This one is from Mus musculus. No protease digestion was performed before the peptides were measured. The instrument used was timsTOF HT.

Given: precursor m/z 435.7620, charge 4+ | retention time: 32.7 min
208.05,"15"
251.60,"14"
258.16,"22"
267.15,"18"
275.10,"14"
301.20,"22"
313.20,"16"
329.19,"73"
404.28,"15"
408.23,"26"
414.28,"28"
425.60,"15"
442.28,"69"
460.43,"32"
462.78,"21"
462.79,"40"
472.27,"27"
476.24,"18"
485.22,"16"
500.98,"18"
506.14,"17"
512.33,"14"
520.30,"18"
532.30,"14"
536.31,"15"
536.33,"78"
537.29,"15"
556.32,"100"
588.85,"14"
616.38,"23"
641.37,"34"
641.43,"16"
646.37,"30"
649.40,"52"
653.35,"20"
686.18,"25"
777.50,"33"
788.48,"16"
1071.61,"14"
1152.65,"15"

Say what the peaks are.
258.16 → b2
301.20 → a3
329.19 → b3
408.23 → y3
442.28 → b4
462.78 → y7^2
536.33 → y4
556.32 → b5
641.37 → y10-17^2
649.40 → y5
777.50 → y6

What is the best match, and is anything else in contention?
1. RTALNLFFKLKNFK - 99%